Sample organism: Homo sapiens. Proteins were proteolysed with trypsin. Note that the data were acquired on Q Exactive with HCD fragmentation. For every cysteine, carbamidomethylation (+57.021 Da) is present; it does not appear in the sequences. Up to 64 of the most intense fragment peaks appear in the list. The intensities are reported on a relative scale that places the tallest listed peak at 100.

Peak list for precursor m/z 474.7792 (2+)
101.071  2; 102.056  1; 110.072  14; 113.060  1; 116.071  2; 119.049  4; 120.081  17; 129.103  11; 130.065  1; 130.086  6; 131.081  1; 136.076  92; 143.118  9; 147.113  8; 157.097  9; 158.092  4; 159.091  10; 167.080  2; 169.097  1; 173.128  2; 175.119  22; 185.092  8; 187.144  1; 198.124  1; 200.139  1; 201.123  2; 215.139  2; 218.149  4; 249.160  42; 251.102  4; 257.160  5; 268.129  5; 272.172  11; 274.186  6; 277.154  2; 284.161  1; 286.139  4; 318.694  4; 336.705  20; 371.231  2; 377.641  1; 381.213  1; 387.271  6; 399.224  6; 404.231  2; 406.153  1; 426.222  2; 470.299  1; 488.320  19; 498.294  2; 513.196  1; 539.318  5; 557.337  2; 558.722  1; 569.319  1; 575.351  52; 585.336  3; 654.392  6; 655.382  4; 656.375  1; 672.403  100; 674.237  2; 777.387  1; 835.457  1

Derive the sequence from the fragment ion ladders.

At charge 2+, a precursor m/z of 474.7792 gives a neutral mass of 947.544 Da.

y ions in order from the C-terminus, measured from water plus a proton (19.018):
y1 175.119: +156.101 = R
y2 274.186: +99.067 = V
y3 387.271: +113.085 = L/I
y4 488.320: +101.049 = T
y5 575.351: +87.031 = S
y6 672.403: +97.052 = P
From the last y ion up to MH+: 276.15 = possibly L/I + Y

These steps get as far as [276.15]PSTLVR, leaving the gaps open. Any L could be I.

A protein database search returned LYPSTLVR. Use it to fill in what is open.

- LY: calculated 276.147, observed 276.15
Peptide mass: 947.544 Da (calculated).

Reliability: secure, 99%
Labelled peaks: 672.403 y_6, 136.076 imm Y, 575.351 y_5, 249.160 a_2, 175.119 y_1, 336.705 y_6++, 488.320 y_4, 157.097 PS-CO internal, 185.092 PS internal, 399.224 PSTL internal, 387.271 y_3, 654.392 y_6-H2O, 274.186 y_2, 268.129 PST-H2O internal, 257.160 y_2-NH3, 286.139 PST internal, 655.382 y_6-NH3, 158.092 y_1-NH3, 167.080 PS-H2O internal, 277.154 b_2, 215.139 TL internal, 498.294 PSTLV internal, 557.337 y_5-H2O, 187.144 TL-CO internal